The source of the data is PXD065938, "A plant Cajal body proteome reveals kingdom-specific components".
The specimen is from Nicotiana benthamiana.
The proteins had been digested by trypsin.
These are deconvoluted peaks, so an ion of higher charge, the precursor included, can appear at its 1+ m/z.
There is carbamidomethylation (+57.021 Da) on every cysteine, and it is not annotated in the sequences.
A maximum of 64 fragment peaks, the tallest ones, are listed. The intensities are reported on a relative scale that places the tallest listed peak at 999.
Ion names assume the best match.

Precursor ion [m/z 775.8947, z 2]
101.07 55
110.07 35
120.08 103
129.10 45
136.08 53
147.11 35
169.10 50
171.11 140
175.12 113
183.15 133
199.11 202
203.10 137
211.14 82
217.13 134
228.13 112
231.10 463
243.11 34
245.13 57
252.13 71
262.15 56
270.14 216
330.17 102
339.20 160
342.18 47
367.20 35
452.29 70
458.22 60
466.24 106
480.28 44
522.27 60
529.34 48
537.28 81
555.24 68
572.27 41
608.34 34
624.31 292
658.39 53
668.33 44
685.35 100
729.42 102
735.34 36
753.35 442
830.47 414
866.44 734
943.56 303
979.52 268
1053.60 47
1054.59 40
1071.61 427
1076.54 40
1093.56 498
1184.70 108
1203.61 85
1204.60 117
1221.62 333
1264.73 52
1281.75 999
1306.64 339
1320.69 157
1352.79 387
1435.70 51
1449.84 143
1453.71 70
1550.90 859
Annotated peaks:
immonium Q	101.07
immonium F	120.08
y1	175.12
a2	203.10
internal VQ	228.13
b2	231.10
internal QN	243.11
y2	262.15
b3	330.17
internal VQN	342.18
b4	458.22
y4	466.24
y5	537.28
b5-NH3	555.24
b5	572.27
y6	624.31
b6-NH3	668.33
b6	685.35
y7-H2O	735.34
y7	753.35
y8	866.44
y9	979.52
y10-NH3	1076.54
y10	1093.56
y11-H2O	1203.61
y11-NH3	1204.60
y11	1221.62
y12	1320.69
Best hit: TEVQNLLESAGFSR - secure, 99%
Mods: none
Formula: C66H107N19O24
Precursor mass error: +0.8 ppm
Explained intensity: 44%
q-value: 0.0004
Precursor neutral mass: 1549.775 Da